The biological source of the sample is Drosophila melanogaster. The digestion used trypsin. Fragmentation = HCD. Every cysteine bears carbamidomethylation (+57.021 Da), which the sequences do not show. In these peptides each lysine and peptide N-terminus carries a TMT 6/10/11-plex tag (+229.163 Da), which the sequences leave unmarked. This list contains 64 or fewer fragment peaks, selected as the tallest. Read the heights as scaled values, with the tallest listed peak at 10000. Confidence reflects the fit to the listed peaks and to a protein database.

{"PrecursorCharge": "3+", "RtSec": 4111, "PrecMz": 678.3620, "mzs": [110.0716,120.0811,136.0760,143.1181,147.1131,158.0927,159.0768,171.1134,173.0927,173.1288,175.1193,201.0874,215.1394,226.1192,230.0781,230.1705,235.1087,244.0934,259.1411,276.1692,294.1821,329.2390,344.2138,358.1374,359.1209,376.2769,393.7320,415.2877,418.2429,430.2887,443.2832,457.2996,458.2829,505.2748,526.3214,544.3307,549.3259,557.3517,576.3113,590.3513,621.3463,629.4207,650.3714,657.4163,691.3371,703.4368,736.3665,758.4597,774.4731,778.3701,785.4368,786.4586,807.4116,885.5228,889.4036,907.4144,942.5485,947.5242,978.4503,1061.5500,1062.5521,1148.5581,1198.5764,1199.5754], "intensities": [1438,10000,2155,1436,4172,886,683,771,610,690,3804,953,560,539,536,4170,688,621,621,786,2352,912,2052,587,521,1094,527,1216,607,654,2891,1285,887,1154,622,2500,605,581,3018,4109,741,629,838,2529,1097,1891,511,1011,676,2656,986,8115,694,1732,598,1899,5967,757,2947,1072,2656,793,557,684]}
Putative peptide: VQSLEVGIAESDASAATR
How sure: firm
Elemental formula: C82[13C]4H146N23[15N]O32
Calculated monoisotopic mass: 2032.0640 Da
Explained intensity: 52%
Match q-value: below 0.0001
Measured neutral mass: 2032.064 Da
Assigned peaks: int. GI-CO at 143.1181; y1-NH3 at 158.0927; int. AS at 159.0768; int. GI at 171.1134; int. AT at 173.0927; y1 at 175.1193; int. AE at 201.0874; intact tag at 230.1705; y2-NH3 at 259.1411; y2 at 276.1692; b1 at 329.2390; y4 at 418.2429; b2 at 457.2996; y5 at 505.2748; b3-H2O at 526.3214; b3 at 544.3307; y6 at 576.3113; a4 at 629.4207; b4 at 657.4163; y7 at 691.3371; a5 at 758.4597; y8 at 778.3701; b5 at 786.4586; b6 at 885.5228; y9-H2O at 889.4036; y9 at 907.4144; b7 at 942.5485; y10 at 978.4503; y12 at 1148.5581